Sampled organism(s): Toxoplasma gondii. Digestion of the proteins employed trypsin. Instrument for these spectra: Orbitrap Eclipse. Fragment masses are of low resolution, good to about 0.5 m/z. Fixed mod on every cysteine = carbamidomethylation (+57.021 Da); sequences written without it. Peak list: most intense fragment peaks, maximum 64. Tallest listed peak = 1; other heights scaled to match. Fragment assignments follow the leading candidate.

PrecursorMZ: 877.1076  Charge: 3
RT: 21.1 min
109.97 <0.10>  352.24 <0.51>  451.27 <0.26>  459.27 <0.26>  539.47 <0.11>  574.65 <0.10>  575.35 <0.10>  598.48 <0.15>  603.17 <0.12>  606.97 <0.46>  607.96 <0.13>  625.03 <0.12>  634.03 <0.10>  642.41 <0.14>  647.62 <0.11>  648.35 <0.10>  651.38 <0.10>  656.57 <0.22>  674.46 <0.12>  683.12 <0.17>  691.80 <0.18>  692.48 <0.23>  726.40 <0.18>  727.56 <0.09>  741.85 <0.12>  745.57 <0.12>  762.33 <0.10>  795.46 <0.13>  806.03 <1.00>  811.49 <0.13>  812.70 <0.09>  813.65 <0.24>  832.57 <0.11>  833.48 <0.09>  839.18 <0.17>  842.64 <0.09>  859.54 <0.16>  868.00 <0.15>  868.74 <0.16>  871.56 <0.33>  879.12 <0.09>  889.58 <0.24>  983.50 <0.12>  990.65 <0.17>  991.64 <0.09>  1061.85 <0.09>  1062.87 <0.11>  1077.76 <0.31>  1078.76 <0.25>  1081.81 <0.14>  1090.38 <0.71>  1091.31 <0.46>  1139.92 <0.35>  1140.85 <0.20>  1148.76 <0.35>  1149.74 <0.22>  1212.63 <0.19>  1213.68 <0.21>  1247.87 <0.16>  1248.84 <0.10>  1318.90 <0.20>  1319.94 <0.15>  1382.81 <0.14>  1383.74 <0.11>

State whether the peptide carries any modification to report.
No modification to report.

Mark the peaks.
y4 = 459.27, y7 +GTK = 745.57, y8 +S = 832.57, y9 +G = 889.58, y10 +T = 990.65, y11 +S = 1077.76, y11++ = 539.47, y12 +A = 1148.76, y13 +V = 1247.87, y14 +A = 1318.90, y22++ = 1061.85, y23++ +G = 1090.38, y24++ +V = 1139.92, y25+++ +H = 806.03, y26+++ +V = 839.18, b3 +DVH = 352.24, b4 +V = 451.27, b8 = 795.46, b10 +TS = 983.50, b12 +ND = 1212.63, b12++ = 606.97, b13++ +V = 656.57, b14 +A = 1382.81, b14++ = 691.80, b7-H2O = 648.35, b13-H2O++ = 647.62, b14-H2O++ = 683.12, b17-H2O++ = 811.49, y10 isotope = 991.64, y11 isotope = 1078.76, y12 isotope = 1149.74, y13 isotope = 1248.84, y14 isotope = 1319.94, b14 isotope = 1383.74

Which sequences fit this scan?
DVHVGSAETSNDVAVASTGSGTKPSKK - 0.99

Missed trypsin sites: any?
1 found, after K26.

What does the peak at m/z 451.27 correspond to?
m/z 451.27 represents b4, namely the first 4 residues (DVHV), charge 1+.

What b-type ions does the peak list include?
b3, b4, b8, b10, b12, b13 and b14.